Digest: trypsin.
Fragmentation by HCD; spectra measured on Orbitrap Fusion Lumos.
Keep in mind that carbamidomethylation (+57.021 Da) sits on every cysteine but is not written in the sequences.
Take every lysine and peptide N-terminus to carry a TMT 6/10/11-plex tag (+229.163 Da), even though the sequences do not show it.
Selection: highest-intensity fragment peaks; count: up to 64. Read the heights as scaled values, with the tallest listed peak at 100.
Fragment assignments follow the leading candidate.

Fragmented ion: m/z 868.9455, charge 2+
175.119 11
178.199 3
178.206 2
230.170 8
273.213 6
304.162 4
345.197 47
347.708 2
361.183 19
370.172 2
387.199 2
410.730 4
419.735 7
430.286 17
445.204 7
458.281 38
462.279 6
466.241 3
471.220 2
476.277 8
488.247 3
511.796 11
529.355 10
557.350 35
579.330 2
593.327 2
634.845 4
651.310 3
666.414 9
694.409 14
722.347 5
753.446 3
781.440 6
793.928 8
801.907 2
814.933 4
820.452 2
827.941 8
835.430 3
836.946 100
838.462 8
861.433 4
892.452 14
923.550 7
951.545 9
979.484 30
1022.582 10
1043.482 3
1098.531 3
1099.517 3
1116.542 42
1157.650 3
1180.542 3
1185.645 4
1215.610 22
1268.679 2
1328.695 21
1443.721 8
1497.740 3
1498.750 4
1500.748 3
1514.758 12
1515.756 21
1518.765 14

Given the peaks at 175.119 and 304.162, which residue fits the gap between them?
The gap comes to 129.043. The residue that fits is glutamate (E), residue mass 129.043.

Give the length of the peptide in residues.
Peptide length = 13 residues.

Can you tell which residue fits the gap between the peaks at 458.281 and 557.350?
The spacing comes out at 99.069. That corresponds to valine (V), residue mass 99.068.

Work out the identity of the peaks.
175.119 = y1, 230.170 = whole tag, 304.162 = y2, 345.197 = b1, 387.199 = y3-CH4SO, 410.730 = b6-H2O^2, 419.735 = b6^2, 430.286 = a2, 458.281 = b2, 476.277 = b7^2, 488.247 = y4-CH4SO, 511.796 = b8^2, 529.355 = a3, 557.350 = b3, 593.327 = b9^2, 634.845 = b10-H2O^2, 651.310 = y5-CH4SO, 666.414 = a4, 694.409 = b4, 722.347 = y6-CH4SO, 753.446 = a5, 781.440 = b5, 820.452 = b6-H2O, 835.430 = y7-CH4SO, 836.946 = prec-CH4SO^2, 838.462 = b6, 892.452 = y8-CH4SO, 923.550 = a7, 951.545 = b7, 979.484 = y9-CH4SO, 1022.582 = b8, 1043.482 = y9, 1116.542 = y10-CH4SO, 1157.650 = a9, 1180.542 = y10, 1185.645 = b9, 1215.610 = y11-CH4SO, 1268.679 = b10-H2O, 1328.695 = y12-CH4SO

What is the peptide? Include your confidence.
DIVHSGLAYTM[Oxidation]ER
Chance of being right: 0.99